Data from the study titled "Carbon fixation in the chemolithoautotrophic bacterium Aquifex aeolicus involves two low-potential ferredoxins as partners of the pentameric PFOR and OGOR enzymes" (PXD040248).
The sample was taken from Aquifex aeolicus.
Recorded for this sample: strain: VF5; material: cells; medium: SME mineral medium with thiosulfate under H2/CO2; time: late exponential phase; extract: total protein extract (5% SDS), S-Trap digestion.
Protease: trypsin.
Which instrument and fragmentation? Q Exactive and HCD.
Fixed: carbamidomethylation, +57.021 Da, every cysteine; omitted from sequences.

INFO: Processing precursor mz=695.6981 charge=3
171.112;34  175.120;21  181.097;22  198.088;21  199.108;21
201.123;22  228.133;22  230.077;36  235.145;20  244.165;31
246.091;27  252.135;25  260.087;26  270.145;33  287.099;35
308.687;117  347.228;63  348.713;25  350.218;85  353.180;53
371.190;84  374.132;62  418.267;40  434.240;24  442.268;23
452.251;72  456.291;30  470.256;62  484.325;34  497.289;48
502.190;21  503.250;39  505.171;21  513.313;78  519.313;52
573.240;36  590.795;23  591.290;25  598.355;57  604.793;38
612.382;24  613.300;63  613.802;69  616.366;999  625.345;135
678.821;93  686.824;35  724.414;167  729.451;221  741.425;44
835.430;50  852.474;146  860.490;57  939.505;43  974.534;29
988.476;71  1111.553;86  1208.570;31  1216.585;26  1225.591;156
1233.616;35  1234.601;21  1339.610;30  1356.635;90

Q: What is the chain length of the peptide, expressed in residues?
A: Peptide length = 19 residues.

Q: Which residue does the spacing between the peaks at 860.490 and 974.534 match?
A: The residue mass of asparagine (N) is 114.043, which matches the gap of 114.044.

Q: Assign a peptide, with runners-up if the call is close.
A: VLHFQVQSGDNMIPTATVK
Chance of being right: 0.99
Other possibilities: none in contention

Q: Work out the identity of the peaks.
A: 347.23 = y3 +TVK; 418.27 = y4 +A; 519.31 = y5 +T; 616.37 = y6 +P; 308.69 = y6^2; 729.45 = y7 +I; 860.49 = y8 +M; 974.53 = y9 +N; 1233.62 = y12 +SGD; 350.22 = b3 +VLH; 497.29 = b4 +F; 625.35 = b5 +Q; 724.41 = b6 +V; 852.47 = b7 +Q; 939.51 = b8 +S; 470.26 = b8^2; 1111.55 = b10 +GD; 1225.59 = b11 +N; 613.30 = b11^2; 1356.64 = b12 +M; 678.82 = b12^2; 201.12 = y4-17^2; 598.36 = y6-18; 1216.59 = y12-17; 1208.57 = b11-17; 604.79 = b11-17^2; 1339.61 = b12-17; 171.11 = PT-28 internal; 181.10 = PT-18 internal; 199.11 = PT internal; 228.13 = QV internal; 230.08 = DN internal; 246.09 = NM internal; 252.14 = PTA-18 internal; 260.09 = SGD internal; 270.15 = PTA internal; 287.10 = GDN internal; 371.19 = PTAT internal; 374.13 = SGDN internal; 613.80 = b11^2 M+1

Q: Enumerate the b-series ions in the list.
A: b3, b4, b5, b6, b7, b8, b10, b11 and b12.